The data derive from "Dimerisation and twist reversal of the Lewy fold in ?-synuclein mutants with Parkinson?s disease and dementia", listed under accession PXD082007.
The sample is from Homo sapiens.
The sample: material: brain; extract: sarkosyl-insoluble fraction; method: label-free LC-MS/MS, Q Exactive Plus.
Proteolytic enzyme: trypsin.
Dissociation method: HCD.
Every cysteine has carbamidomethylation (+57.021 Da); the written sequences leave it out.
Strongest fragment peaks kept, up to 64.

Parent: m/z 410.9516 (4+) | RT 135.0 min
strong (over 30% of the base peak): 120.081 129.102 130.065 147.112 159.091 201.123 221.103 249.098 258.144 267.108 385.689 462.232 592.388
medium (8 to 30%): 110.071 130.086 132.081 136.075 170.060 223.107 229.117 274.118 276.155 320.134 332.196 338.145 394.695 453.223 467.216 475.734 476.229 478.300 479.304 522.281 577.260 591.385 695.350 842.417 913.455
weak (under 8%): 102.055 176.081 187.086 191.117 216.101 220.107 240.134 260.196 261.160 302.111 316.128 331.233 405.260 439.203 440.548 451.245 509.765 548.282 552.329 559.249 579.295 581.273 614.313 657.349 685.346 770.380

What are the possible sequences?
EHAFFRYIDWEK
Certainty: very strong

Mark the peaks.
ion	m/z
y1	147.112
y2	276.155
y3	462.232
y4	577.260
b2	267.108
b3	338.145
b6 2+	394.695
b7 2+	476.229
y1-H2O	129.102
y1-NH3	130.086
y2-H2O	258.144
y3-NH3 2+	223.107
y4-H2O	559.249
b2-H2O	249.098
b3-H2O	320.134
b6-H2O 2+	385.689
b7-H2O 2+	467.216
b9-H2O 2+	581.273
a1	102.055
internal ID-CO	201.123
internal ID	229.117
internal DW-CO	274.118
internal DW	302.111
internal WE	316.128
internal FFR	451.245
internal AFFR	522.281
internal RYID	548.282
Imm-H	110.071
Imm-F	120.081
Imm-Y	136.075
Imm-W	159.091